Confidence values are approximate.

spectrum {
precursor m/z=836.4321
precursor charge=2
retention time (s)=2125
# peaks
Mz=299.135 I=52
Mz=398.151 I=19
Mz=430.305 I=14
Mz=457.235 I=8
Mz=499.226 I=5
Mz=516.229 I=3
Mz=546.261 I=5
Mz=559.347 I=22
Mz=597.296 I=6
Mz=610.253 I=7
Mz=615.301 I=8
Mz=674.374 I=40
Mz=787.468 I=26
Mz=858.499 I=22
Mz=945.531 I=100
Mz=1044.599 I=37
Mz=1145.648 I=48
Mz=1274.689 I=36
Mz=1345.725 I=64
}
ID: YYAETVSALN[Deamidated]EVLAK
How sure: 99%
Chemical formula: C76H118N16O26; Calculated mass: 1670.8403 Da; Precursor mass error: +5.6 ppm; Share of listed intensity explained: 81%
Fragment annotation: 430.305 y4 | 457.235 int(LN[Deamidated]EV) | 559.347 y5 | 610.253 b5-H2O | 674.374 y6 | 787.468 y7 | 858.499 y8 | 945.531 y9 | 1044.599 y10 | 1145.648 y11 | 1274.689 y12 | 1345.725 y13

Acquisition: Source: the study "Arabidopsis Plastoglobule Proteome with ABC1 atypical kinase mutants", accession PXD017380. Taxonomy: Arabidopsis thaliana. Peptides were generated by digestion with trypsin. Instrument | Q Exactive.